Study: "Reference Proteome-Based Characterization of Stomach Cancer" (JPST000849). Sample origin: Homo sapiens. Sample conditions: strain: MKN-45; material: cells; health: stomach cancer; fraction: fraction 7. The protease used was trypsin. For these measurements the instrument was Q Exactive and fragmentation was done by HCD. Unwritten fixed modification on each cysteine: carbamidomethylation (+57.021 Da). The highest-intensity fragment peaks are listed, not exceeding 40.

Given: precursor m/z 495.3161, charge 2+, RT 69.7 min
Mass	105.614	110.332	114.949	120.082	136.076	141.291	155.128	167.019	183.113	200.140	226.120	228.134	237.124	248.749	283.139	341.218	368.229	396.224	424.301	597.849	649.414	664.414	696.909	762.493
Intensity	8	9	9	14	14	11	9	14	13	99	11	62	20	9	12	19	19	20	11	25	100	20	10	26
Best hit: NLIPQGIVK(+8.01) (very strong)
Formula: C39[13C]6H80N10[15N]2O12; Precursor mass error: +1.6 ppm; Matched intensity: 65%; Backbone bonds with an ion: 4 of 8; Protein: Tumor suppressor candidate 2 (TUSC2, O75896); Position in protein: 85-93; Species: Homo sapiens; Neutral mass: 988.618 Da; Order not shown by the fragments: N1-L2, P4-Q5, G6-V8
Identified fragments:
m/z 155.128: y1
m/z 424.301: y4
m/z 649.414: y6
m/z 762.493: y7
m/z 228.134: b2
m/z 341.218: b3
m/z 200.140: a2
m/z 226.120: internal PQ
m/z 283.139: internal PQG
m/z 396.224: internal IPQG